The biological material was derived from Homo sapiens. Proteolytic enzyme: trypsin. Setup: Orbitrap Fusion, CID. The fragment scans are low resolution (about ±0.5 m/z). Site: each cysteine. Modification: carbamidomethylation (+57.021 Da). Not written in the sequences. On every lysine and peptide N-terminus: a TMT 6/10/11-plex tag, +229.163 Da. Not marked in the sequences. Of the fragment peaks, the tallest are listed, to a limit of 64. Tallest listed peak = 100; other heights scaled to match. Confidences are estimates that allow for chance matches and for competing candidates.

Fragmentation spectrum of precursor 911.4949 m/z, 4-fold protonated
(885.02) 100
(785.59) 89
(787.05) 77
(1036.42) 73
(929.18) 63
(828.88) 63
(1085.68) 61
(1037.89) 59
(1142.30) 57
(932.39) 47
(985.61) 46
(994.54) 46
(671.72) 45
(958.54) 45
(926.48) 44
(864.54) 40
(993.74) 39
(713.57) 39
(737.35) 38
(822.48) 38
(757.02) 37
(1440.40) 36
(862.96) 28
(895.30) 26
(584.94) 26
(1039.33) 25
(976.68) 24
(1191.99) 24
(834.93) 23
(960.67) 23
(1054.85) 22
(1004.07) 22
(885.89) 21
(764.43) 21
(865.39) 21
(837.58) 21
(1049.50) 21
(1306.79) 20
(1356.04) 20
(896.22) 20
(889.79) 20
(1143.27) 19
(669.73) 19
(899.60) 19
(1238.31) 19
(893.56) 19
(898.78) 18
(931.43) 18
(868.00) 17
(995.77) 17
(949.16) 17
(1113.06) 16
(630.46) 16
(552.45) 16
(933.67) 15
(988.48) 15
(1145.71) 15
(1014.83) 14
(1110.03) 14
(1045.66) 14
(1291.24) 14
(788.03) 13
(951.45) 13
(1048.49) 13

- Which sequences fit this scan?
  VM[+15.9949]GSSGPLEASVLVTIEASGSSAVHVPAPGGAPPIR
Match confidence: highly likely
Runners-up: none

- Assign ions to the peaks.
  584.94: y12++
713.57: y15++
757.02: y16++
764.43: y8 or b6
785.59: y17++
828.88: y18++
864.54: y19++
929.18: y20++
932.39: y10
985.61: y21++
1036.42: y22++
1037.89: b19++ or y33+++
1085.68: y23++
1110.03: b21++
1142.30: y24++
1191.99: y25++
1238.31: b24++
1306.79: b25++
1440.40: y30++ or b28++

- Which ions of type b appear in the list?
  b21, b24 and b25.